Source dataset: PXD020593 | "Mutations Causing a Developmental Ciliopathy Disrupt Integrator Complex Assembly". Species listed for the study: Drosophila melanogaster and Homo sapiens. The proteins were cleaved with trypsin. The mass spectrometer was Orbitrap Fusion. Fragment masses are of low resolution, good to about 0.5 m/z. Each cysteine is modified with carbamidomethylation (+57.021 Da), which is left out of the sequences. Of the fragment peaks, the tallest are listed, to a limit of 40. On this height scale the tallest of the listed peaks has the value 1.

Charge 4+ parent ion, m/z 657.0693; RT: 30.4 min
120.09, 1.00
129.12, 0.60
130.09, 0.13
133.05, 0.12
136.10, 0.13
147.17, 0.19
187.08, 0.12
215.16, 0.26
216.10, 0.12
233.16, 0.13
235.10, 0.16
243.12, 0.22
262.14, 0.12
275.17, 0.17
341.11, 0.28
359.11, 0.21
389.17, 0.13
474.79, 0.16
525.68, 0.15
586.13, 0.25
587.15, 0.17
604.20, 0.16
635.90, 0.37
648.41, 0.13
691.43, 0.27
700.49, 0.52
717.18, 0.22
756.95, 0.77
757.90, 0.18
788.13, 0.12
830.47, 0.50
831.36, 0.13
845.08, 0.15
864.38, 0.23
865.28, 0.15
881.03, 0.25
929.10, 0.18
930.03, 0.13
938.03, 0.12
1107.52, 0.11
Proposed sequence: QSCIDFNTFLEYDKFAEELKK (confidence 99%)
Formula: C119H177N27O38S
Calculated monoisotopic mass: 2624.2469 Da
Error: +0.5 ppm
Intensity explained: 63%
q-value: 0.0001
Protein: ATP-dependent DNA helicase II subunit 2 (ku80, L0CQ20)
Protein positions: 621-641
Organism: Drosophila melanogaster
Annotation: {"120.09": "imm(F)", "129.12": "y(1)-H2O", "136.10": "imm(Y)", "147.17": "y(1)", "275.17": "y(2)", "359.11": "b(3)-NH3 or y(6)(2+)", "586.13": "b(5)-H2O", "604.20": "b(5)", "635.90": "y(10)(2+)", "691.43": "y(11)-H2O(2+)", "700.49": "y(11)(2+)", "756.95": "y(12)(2+)", "830.47": "y(13)(2+)", "864.38": "y(7)", "881.03": "y(14)(2+)", "929.10": "y(15)-H2O(2+)", "938.03": "y(15)(2+)", "1107.52": "y(9)"}